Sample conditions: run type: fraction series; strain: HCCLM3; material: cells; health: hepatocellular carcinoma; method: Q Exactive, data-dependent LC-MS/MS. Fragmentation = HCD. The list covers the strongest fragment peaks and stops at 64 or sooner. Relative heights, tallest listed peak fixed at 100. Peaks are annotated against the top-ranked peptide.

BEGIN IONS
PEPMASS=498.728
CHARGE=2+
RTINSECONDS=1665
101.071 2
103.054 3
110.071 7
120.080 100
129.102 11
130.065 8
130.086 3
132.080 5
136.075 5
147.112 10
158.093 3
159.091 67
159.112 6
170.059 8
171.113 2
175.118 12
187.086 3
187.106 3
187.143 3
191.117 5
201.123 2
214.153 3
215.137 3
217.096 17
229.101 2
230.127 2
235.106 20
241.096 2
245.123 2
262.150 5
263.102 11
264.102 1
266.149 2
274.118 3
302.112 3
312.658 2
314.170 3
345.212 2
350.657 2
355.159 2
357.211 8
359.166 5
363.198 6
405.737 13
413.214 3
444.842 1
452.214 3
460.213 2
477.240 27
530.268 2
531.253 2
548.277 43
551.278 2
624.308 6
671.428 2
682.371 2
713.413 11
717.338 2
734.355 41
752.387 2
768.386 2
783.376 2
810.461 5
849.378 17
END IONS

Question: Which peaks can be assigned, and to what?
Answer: immonium F at 120.080, y1-NH3 at 158.093, immonium W at 159.091, y1 at 175.118, a2 at 235.106, y2-NH3 at 245.123, y2 at 262.150, b2 at 263.102, int(DW-CO) at 274.118, int(DW) at 302.112, y6-NH3++ at 359.166, y3 at 363.198, y4-NH3 at 460.213, y4 at 477.240, y5-H2O at 530.268, y5-NH3 at 531.253, y5 at 548.277, y6 at 734.355, y7 at 849.378

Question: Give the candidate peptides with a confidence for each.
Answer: FDWANTSR
Reliability: 99%